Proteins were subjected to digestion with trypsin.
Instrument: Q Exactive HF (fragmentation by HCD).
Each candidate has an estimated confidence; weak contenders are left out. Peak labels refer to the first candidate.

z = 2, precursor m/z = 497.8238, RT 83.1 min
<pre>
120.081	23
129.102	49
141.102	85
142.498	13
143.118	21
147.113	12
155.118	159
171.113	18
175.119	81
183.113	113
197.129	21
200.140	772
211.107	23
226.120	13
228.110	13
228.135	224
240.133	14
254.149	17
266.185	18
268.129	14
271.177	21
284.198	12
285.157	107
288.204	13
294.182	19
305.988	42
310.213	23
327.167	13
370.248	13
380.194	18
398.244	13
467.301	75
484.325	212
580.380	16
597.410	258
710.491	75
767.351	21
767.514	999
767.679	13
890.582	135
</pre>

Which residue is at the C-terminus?
Arginine, written R.

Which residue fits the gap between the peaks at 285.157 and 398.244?
The observed gap, 113.087, agrees with the residue mass of leucine or isoleucine (L/I), 113.084.

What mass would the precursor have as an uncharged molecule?
By the relation M = (m/z − 1.00728) × 2, M is 993.633 Da.

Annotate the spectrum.
175.119 = y1 | 288.204 = y2 | 484.325 = y4 | 597.410 = y5 | 710.491 = y6 | 767.514 = y7 | 228.135 = b2 | 285.157 = b3 | 398.244 = b4 | 271.177 = y2-17 | 370.248 = y3-17 | 467.301 = y4-17 | 580.380 = y5-17 | 211.107 = b2-17 | 268.129 = b3-17 | 200.140 = a2 | 143.118 = int IG-28 | 171.113 = int IG | 197.129 = int PV | 284.198 = int IGI | 310.213 = int LPV

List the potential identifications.
NIGILPVLR - 99%

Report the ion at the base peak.
At m/z 767.514: y7, corresponding to the last 7 residues (GILPVLR), charge 1+.

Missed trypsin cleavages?
Missed cleavages: none.

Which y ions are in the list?
y1, y2, y4, y5, y6 and y7.